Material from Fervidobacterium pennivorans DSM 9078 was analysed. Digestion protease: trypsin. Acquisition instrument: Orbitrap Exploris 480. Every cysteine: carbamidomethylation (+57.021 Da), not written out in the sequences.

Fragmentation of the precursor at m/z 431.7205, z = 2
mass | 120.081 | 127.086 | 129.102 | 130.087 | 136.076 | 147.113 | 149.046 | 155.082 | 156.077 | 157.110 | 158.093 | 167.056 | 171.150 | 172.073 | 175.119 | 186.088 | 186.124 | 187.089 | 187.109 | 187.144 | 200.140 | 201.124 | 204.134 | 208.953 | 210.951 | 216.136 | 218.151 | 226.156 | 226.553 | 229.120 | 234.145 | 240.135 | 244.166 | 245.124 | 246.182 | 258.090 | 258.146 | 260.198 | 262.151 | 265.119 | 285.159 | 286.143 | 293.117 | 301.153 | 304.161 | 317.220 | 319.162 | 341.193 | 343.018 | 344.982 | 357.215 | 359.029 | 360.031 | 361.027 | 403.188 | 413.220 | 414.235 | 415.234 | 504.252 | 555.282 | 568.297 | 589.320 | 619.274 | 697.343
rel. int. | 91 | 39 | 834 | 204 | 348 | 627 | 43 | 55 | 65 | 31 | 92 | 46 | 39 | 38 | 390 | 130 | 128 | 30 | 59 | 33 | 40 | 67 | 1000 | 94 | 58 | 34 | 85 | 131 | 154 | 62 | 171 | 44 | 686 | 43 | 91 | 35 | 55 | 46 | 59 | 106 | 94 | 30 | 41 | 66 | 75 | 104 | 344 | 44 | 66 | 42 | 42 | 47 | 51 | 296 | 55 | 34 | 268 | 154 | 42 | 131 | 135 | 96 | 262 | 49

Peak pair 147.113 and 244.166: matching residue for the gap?
Subtraction gives 97.053, which matches the residue mass of proline (P) (97.053).

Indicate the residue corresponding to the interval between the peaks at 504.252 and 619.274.
The two peaks differ by 115.022; this matches aspartate (D), residue mass 115.027.

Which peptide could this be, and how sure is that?
1) M(ox)DKLDPK 90%

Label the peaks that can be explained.
129.102 y1-H2O, 244.166 y2, 147.113 y1, 619.274 b5, 130.087 y1-NH3, 226.156 y2-H2O, 504.252 b4, 357.215 internal DKL